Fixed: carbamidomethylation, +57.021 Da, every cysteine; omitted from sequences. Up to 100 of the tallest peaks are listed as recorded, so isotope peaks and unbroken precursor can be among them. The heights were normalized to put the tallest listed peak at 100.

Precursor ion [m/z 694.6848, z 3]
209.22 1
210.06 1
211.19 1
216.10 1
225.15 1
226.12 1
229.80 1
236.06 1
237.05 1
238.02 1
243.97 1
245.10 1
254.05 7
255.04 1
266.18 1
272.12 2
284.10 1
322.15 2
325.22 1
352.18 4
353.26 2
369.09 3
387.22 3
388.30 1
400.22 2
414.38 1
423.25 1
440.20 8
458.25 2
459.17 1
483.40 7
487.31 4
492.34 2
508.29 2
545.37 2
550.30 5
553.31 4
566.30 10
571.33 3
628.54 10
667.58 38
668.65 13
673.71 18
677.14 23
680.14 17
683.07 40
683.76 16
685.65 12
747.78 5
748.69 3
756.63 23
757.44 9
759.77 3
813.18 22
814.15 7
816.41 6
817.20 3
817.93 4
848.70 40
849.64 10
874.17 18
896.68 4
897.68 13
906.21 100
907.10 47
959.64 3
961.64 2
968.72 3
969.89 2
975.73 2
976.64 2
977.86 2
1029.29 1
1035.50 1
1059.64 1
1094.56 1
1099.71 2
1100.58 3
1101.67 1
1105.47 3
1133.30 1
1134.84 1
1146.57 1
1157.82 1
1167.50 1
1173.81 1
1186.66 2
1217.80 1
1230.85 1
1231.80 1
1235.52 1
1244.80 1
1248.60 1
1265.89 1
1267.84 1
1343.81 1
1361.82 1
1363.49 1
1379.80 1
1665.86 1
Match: [Acetyl]-TQDALQQRPSVLHNTGM[Oxidation]K (fair, 75%)
Identified fragments:
254.05,b(2)-H2O
352.18,y(6)^2
369.09,b(3)-H2O
387.22,b(3)
440.20,b(4)-H2O
492.34,b(8)^2
550.30,y(10)^2
553.31,b(5)-H2O
566.30,y(5)
571.33,b(5)
628.54,y(11)^2
683.76,y(12)-H2O^2 or y(12)-NH3^2
756.63,y(13)^2
813.18,y(14)^2
816.41,y(7)
848.70,y(15)^2
906.21,y(16)^2
959.64,b(17)-H2O^2
968.72,b(17)^2
1099.71,y(10)

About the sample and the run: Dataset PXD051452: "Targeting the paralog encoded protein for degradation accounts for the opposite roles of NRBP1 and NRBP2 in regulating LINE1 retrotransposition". Derived from Homo sapiens. The sample: strain: MCF-7; material: cells; extract: immunoprecipitate, in-gel trypsin digest. Peptides were produced with trypsin as the protease. Fragment masses are of low resolution, good to about 0.5 m/z.